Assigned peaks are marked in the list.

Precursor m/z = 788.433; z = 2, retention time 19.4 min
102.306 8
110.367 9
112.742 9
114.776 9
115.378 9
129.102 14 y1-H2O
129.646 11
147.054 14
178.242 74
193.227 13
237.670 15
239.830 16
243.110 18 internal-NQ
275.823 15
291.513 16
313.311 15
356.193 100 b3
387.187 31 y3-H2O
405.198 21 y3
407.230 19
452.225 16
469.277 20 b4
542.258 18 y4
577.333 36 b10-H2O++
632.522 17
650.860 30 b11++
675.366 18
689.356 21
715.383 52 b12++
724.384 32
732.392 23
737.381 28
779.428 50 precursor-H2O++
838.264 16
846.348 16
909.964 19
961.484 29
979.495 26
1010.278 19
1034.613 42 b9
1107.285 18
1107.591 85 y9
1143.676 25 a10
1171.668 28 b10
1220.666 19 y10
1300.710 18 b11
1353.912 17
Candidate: INQIPRPSKHEEK
Estimated confidence: 99%
Monoisotopic mass: 1574.8529 Da
Explained intensity: 52%
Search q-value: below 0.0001
Observed mass: 1574.851 Da
Order not shown by the fragments: I1-Q3, P5-K9

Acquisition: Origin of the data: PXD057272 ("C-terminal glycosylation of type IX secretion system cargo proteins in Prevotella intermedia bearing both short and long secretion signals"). Species sampled: Prevotella intermedia ATCC 25611 = DSM 20706. The study characterises C-terminal glycosylation and signal cleavage of type IX secretion system cargo proteins in Prevotella intermedia, which carry short or long C-terminal signal domains. Membrane and outer membrane vesicle fractions were partially deglycosylated, separated by SDS-PAGE into gel segments and analysed by LC-MS/MS; culture fluid proteins below 10 kDa were analysed to locate cleavage sites. Recorded for this sample: strain: ATCC 25611; medium: brain-heart infusion and tryptic soy broth with hemin, vitamin K and cysteine; time: 24 h growth. The peptides result from digestion with trypsin. Measurements were performed with Orbitrap Fusion Lumos as the instrument.